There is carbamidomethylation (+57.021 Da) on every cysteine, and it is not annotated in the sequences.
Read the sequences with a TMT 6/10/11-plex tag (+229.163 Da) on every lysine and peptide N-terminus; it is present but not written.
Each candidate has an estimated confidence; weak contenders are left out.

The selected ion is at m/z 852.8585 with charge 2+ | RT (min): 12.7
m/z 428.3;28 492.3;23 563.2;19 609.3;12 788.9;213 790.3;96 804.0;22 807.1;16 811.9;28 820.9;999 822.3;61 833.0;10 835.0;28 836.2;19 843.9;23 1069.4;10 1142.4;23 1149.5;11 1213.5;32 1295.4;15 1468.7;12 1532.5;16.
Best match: M(ox)DGSM(ox)PSEMESSR, probability 85%; M(ox)DGSMPSEM(ox)ESSR, probability 5%
Formula: C62[13C]4H110N17[15N]O28S3
Calculated monoisotopic mass: 1703.7004 Da
Error: +1.2 ppm
Intensity explained: 5%
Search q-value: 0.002
Order not fixed by the main ion series: M1-D2, G3-E8, M9-R13
Peak identities, assuming the first: 492.3 [b2], 609.3 [y5], 843.9 [p-H2O²⁺], 1213.5 [y11]

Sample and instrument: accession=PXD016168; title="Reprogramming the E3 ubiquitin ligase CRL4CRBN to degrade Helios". This one is from Homo sapiens. The sample: run type: fraction series; strain: Jurkat; material: cells; health: T-cell acute lymphoblastic leukemia cell line; time: 4 hours; tmt channels: vehicle (DMSO) x3, ALV1 1 µM, ALV2 1 µM; fraction: 6. The digest was prepared with trypsin. Instrument = Orbitrap Fusion Lumos; fragmentation = CID. Fragments were measured at unit resolution, so match them within 0.5 m/z.